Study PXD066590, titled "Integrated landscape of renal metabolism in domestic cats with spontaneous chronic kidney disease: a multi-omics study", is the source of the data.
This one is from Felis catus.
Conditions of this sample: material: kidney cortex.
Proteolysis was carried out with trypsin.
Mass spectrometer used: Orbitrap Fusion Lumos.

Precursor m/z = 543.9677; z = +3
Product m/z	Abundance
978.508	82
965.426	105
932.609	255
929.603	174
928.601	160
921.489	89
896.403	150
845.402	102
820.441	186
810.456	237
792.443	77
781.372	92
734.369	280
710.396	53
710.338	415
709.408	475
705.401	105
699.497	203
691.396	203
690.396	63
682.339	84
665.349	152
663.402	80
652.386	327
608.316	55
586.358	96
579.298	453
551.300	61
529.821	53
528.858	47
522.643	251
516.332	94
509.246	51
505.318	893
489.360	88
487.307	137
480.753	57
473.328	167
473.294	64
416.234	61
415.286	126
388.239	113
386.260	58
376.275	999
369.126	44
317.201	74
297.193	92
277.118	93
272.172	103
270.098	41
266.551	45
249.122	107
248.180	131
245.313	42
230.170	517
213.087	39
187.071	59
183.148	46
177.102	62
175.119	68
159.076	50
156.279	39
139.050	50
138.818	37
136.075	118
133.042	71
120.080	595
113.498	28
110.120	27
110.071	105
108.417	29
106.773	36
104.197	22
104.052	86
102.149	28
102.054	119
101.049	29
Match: K(+229.16)GEFETGFEK(+229.16) (prob. 0.90); (+229.16)-KGEFETGFEK(+229.16) (prob. 0.05)
Too few site-determining ions to place the modification firmly.
PTMs: a TMT 6/10/11-plex tag on K1 and a TMT 6/10/11-plex tag on K10
Elemental formula: C69[13C]8H118N14[15N]2O22
Calculated mass: 1628.8816 Da
Share of listed intensity explained: 50%
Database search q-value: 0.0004
Order taken from the database: K1-G2, E3-F4
Peak labels (first sequence): 102.054 [Imm-E] | 120.080 [Imm-F] | 159.076 [int(TG)] | 187.071 [int(GE)] | 230.170 [cleaved tag] | 249.122 [int(EF-CO)] | 277.118 [int(EF)] | 376.275 [y1+] | 415.286 [b2+] | 480.753 [b7-H2O++] | 487.307 [y2-H2O+] | 505.318 [y2+] | 516.332 [a3+] | 652.386 [y3+] | 663.402 [a4+] | 691.396 [b4+] | 709.408 [y4+] | 792.443 [y5-H2O+] | 810.456 [y5+] | 820.441 [b5+] | 921.489 [b6+] | 978.508 [b7+]